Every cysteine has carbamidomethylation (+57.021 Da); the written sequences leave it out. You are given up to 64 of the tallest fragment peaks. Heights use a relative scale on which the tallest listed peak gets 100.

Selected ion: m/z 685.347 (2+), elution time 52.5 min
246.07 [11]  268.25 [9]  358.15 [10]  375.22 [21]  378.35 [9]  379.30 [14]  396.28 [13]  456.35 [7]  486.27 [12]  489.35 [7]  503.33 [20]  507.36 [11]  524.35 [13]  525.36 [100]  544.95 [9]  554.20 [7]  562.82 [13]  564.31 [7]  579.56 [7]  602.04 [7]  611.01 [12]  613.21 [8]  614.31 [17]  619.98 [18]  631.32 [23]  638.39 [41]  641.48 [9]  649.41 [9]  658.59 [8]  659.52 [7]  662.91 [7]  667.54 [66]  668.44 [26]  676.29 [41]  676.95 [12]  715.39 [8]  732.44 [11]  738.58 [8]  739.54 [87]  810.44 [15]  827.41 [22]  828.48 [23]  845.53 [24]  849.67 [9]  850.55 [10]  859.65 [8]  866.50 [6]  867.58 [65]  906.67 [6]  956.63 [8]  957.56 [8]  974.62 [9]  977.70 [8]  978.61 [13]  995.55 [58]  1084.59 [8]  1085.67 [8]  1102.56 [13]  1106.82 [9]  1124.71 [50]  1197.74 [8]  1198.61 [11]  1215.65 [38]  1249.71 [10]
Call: MNEQQTIEQIK(+8) (confident, 99%)
Modifications: a heavy SILAC label on K11 | Monoisotopic mass: 1368.6799 Da | Intensity explained: 74% | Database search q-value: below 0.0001 | Source protein: Uncharacterized protein (NWMN_1768, A0A0H3KDM7) | Position in protein: 1-11 | Organism: Staphylococcus aureus | Order taken from the database: none
Labelled peaks: 268.25 y2; 396.28 y3; 525.36 y4; 638.39 y5; 739.54 y6; 867.58 y7; 995.55 y8; 1124.71 y9; 562.82 y9 2+; 619.98 y10 2+; 246.07 b2; 375.22 b3; 503.33 b4; 631.32 b5; 732.44 b6; 845.53 b7; 974.62 b8; 1102.56 b9; 1215.65 b10; 378.35 y3-H2O; 379.30 y3-NH3; 507.36 y4-H2O; 850.55 y7-NH3; 977.70 y8-H2O; 978.61 y8-NH3; 489.35 y8-H2O 2+; 358.15 b3-NH3; 486.27 b4-NH3; 613.21 b5-H2O; 614.31 b5-NH3; 715.39 b6-NH3; 827.41 b7-H2O; 828.48 b7-NH3; 956.63 b8-H2O; 957.56 b8-NH3; 1084.59 b9-H2O; 1198.61 b10-NH3; 676.29 parent-H2O 2+

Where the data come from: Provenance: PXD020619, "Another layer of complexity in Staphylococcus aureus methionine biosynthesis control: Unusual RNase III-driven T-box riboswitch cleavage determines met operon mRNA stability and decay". The sample was taken from Staphylococcus aureus subsp. aureus str. Newman. enzyme=trypsin. Fragment ions were generated by CID. The fragment scans are low resolution (about ±0.5 m/z).